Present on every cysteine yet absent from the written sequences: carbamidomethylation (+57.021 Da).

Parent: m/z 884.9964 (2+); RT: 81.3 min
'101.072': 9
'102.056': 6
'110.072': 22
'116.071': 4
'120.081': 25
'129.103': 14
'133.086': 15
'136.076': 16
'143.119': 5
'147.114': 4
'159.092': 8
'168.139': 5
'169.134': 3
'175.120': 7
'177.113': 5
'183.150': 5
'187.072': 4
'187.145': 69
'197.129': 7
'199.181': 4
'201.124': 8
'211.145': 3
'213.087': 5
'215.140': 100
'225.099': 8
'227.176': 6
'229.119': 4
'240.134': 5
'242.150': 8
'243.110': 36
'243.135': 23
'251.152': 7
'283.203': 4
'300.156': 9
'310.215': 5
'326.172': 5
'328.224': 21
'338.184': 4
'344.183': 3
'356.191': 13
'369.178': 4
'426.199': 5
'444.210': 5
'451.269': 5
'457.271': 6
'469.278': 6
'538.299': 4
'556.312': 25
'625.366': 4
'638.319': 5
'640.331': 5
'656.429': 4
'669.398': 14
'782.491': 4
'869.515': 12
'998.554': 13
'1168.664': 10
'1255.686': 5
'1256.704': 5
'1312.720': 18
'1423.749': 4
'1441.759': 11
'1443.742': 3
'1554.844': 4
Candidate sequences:
- TLLEGSGLESIISIIHS | 99%
Mods: none
Elemental formula: C78H133N19O27
Explained intensity: 72%
Cleavages seen: 13 of 16
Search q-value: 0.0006
Protein: Fatty acid synthase (FASN, P49327)
Taxon: Homo sapiens
Measured neutral mass: 1767.978 Da
Specificity: one end was not made by the enzyme
Order not fixed by the main ion series: T1-L2, G7-L8, H16-S17
Peaks accounted for:
215.140 → b2
187.145 → a2
243.110 → y2
556.312 → y5
243.135 → int. LE
110.072 → immonium H
328.224 → b3
1312.720 → y13
669.398 → y6
998.554 → y9
356.191 → y3
869.515 → y8
1441.759 → y14
1168.664 → y11
300.156 → int. LEG
201.124 → int. SI
225.099 → y2-H2O
251.152 → int. IH
197.129 → b2-H2O
102.056 → immonium E
469.278 → y4
457.271 → b4
227.176 → int. LL
1255.686 → y12
640.331 → b7-H2O
310.215 → b3-H2O
451.269 → y4-H2O
199.181 → int. LL-CO
1554.844 → y15
782.491 → y7
187.072 → int. EG
1423.749 → y14-H2O
538.299 → y5-H2O
338.184 → y3-H2O

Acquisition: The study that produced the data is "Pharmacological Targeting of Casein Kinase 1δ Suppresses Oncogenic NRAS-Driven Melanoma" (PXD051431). The sample was taken from Homo sapiens. Recorded for this sample: strain: SK-MEL-103; material: cells; treatment: bait: FLAG-S-NRAS Q61R; extract: tandem affinity purification (anti-FLAG then S-protein). Protease for the digest: trypsin. Acquired on Q Exactive with HCD.